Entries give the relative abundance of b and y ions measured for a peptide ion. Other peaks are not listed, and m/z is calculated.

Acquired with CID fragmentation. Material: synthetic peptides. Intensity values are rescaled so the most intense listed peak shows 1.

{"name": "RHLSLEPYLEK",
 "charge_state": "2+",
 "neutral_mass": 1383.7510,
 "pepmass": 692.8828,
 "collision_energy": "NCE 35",
 "Mz": [276.155,294.167,304.187,325.181,368.709,389.239,407.251,417.235,446.245,489.761,494.283,498.767,546.303,552.303,555.309,607.367,614.832,619.830,649.356,736.410,778.398,833.463,891.482,978.514,996.526,1091.598,1109.610,1228.657,1238.653],
 "rel_int": [0.083,0.018,0.001,0.001,0.010,0.081,0.050,0.083,0.002,0.009,0.036,0.149,0.024,0.028,0.148,0.127,0.040,0.134,0.670,1.000,0.036,0.029,0.017,0.068,0.283,0.035,0.434,0.122,0.352],
 "ann": ["y2+","b2+","b5++","y5++","b6++","y3+","b3+","b7++","y7++","y8++","b4+","b8++","y9++","y4+","b9++","b5+","y10++","b10++","y5+","b6+","y6+","b7+","y7+","y8+","b8+","y9+","b9+","y10+","b10+"]}

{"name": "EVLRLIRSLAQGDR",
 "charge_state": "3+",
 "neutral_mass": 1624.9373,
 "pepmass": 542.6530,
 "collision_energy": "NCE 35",
 "Mz": [175.119,229.118,238.117,290.146,306.197,330.177,342.202,347.167,373.693,440.790,451.744,475.226,484.306,498.303,508.286,546.263,564.828,576.367,611.388,640.396,659.347,668.907,699.420,724.472,726.420,746.379,880.573,902.480,967.605,1015.564,1080.689,1336.806],
 "rel_int": [0.176,0.028,0.005,0.005,0.004,0.024,0.012,0.047,0.005,0.139,0.077,0.135,0.055,0.063,0.091,0.077,0.128,0.067,0.025,0.069,0.076,0.042,0.016,0.032,1.000,0.165,0.004,0.002,0.002,0.001,0.001,0.001],
 "ann": ["y1+","b2+","y4++","y2+","b5++","y6++","b3+","y3+","y7++","b7++","y8++","y4+","b8++","b4+","y9++","y5+","y10++","b10++","b5+","b11++","y6+","b12++","y12++","b6+","b13++","y7+","b7+","y8+","b8+","y9+","b9+","b12+"]}

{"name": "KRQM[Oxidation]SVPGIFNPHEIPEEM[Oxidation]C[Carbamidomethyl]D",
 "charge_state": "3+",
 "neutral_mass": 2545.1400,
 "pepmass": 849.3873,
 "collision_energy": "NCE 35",
 "Mz": [285.203,294.075,324.168,373.703,413.262,422.229,441.111,507.282,560.297,570.153,580.816,588.221,636.747,637.837,647.329,686.364,693.769,699.196,746.398,754.893,767.303,796.249,819.414,823.845,843.451,875.956,900.882,909.333,924.483,950.416,993.932,1013.556,1038.375,1053.526,1067.450,1127.043,1131.479,1160.625,1175.434,1209.530,1272.487,1274.667,1371.720,1386.530,1508.779,1533.599,1637.822,1646.682,1703.704,1750.906,1800.757,1986.857],
 "rel_int": [0.003,0.049,0.003,0.008,0.002,0.001,0.035,0.042,0.004,0.029,0.038,0.004,0.011,0.080,0.007,0.012,0.037,0.014,0.180,0.039,0.019,0.544,0.224,0.012,0.001,1.000,0.167,0.059,0.032,0.012,0.002,0.028,0.016,0.230,0.002,0.374,0.003,0.017,0.014,0.022,0.060,0.034,0.001,0.016,0.003,0.015,0.001,0.001,0.001,0.002,0.002,0.001],
 "ann": ["b2+","y2+","b5++","b6++","b3+","b7++","y3+","b9++","b4+","y4+","b10++","y9++","y10++","b11++","b5+","b12++","y11++","y5+","b6+","b13++","y12++","y6+","b14++","y13++","b7+","b15++","y15++","y7+","b16++","y16++","y17++","b9+","y8+","b18++","y18++","b19++","y19++","b10+","y9+","y20++","y10+","b11+","b12+","y11+","b13+","y12+","b14+","y13+","y14+","b15+","y15+","y17+"]}

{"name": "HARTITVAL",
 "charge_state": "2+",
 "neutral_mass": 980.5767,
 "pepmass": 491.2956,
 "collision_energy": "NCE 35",
 "Mz": [203.139,209.103,233.630,290.172,302.207,340.696,365.204,387.248,390.230,425.748,466.252,516.339,579.336,617.387,680.384,773.488,779.452,844.525,850.489],
 "rel_int": [0.053,0.014,0.002,0.007,0.007,0.052,0.004,0.001,0.410,1.000,0.005,0.001,0.032,0.002,0.046,0.025,0.129,0.022,0.054],
 "ann": ["y2+","b2+","b4++","b5++","y3+","b6++","b3+","y7++","b7++","b8++","b4+","y5+","b5+","y6+","b6+","y7+","b7+","y8+","b8+"]}

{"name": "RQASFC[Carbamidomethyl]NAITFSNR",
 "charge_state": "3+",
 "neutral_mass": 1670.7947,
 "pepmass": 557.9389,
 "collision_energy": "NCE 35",
 "Mz": [175.119,222.122,262.135,285.167,289.162,295.656,312.659,356.204,369.201,375.671,376.194,432.693,443.236,461.741,468.211,523.262,524.753,541.756,575.277,590.305,615.290,624.310,648.811,692.327,694.325,737.394,749.349,750.335,758.354,808.431,864.378,922.474,935.415,1048.499,1082.505,1149.547,1229.573],
 "rel_int": [0.036,0.004,0.007,0.022,0.048,0.005,0.077,0.018,0.107,0.018,0.171,0.043,0.027,0.022,0.525,0.337,0.961,0.065,0.350,0.027,0.013,1.000,0.100,0.106,0.008,0.331,0.024,0.031,0.013,0.036,0.019,0.020,0.129,0.036,0.001,0.002,0.001],
 "ann": ["y1+","b4++","y4++","b2+","y2+","b5++","y5++","b3+","y6++","b6++","y3+","b7++","b4+","y8++","b8++","y4+","b9++","y9++","b10++","b5+","y10++","y5+","b11++","b12++","y12++","y6+","b13++","b6+","y13++","y7+","b7+","y8+","b8+","b9+","y9+","b10+","y10+"]}

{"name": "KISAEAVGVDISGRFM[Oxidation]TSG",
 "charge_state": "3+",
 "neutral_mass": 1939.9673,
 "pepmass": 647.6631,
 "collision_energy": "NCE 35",
 "Mz": [242.186,264.119,265.153,329.218,350.205,386.176,400.255,411.154,428.250,429.692,485.764,486.234,529.298,542.306,543.748,558.223,585.822,593.282,614.333,671.327,692.383,699.404,706.846,714.324,756.425,765.917,771.345,771.367,806.885,839.435,850.401,855.493,858.377,889.959,906.943,933.475,970.520,971.461,1083.604,1086.488,1170.636,1185.557,1383.759],
 "rel_int": [0.016,0.075,0.007,0.018,0.002,0.030,0.024,0.069,0.050,0.110,0.149,0.149,0.091,0.315,0.070,0.104,0.371,0.179,0.122,0.039,0.450,0.096,0.050,0.048,0.100,0.378,0.305,0.305,0.015,1.000,0.060,0.132,0.314,0.678,0.119,0.014,0.161,0.130,0.064,0.036,0.009,0.002,0.001],
 "ann": ["b2+","y3+","b5++","b3+","b7++","y7++","b4+","y4+","b9++","y8++","b10++","y9++","b5+","b11++","y10++","y5+","b12++","y11++","b13++","y13++","b14++","b7+","y14++","y6+","b8+","b15++","y7+","y15++","y16++","b16++","y17++","b9+","y8+","b17++","y18++","b18++","b10+","y9+","b11+","y10+","b12+","y11+","b14+"]}